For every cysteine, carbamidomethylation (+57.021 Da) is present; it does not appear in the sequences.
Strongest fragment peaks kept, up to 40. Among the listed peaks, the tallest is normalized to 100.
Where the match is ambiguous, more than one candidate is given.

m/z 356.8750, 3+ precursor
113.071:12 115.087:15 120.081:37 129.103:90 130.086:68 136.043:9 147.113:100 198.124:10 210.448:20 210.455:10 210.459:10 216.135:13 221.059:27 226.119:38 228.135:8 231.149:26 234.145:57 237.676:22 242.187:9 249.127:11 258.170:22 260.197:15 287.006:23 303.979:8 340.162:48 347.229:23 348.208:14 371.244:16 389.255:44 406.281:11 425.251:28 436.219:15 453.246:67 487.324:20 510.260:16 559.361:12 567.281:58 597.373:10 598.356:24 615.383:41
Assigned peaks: 120.081 is F immonium, 129.103 is y1-H2O, 130.086 is y1-NH3, 147.113 is y1, 216.135 is y2-H2O, 221.059 is int. GM[Dioxidation], 234.145 is y2, 242.187 is b2, 347.229 is y3, 371.244 is b3-H2O, 389.255 is b3, 453.246 is b8-NH3²⁺, 510.260 is y4, 559.361 is b5, 567.281 is y5
Match: KLFIGM[Dioxidation]ISK
Match confidence: 90%
Calculated mass: 1067.6049 Da | Matched intensity: 58% | Protein match: CUGBP Elav-like family member 1 (Celf1, P28659) | Position in protein: 109-117 | Species: Mus musculus | Precursor neutral mass: 1067.603 Da

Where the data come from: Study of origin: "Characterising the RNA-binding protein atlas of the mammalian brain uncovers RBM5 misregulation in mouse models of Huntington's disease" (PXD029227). The analysed material came from Mus musculus. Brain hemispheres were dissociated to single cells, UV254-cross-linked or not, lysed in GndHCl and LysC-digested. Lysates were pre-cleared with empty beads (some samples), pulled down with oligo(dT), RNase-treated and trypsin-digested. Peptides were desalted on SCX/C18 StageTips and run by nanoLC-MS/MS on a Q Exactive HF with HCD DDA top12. Conditions of this sample: material: brain hemisphere dissociated cells; genotype: wild type (R6/2 littermate); treatment: UV cross-linked (254 nm); extract: oligo(dT) pull-down of RNA-bound peptides; method: Q Exactive HF, C18 nanoLC, DDA. Digestion: trypsin. The peptide ions were fragmented by HCD.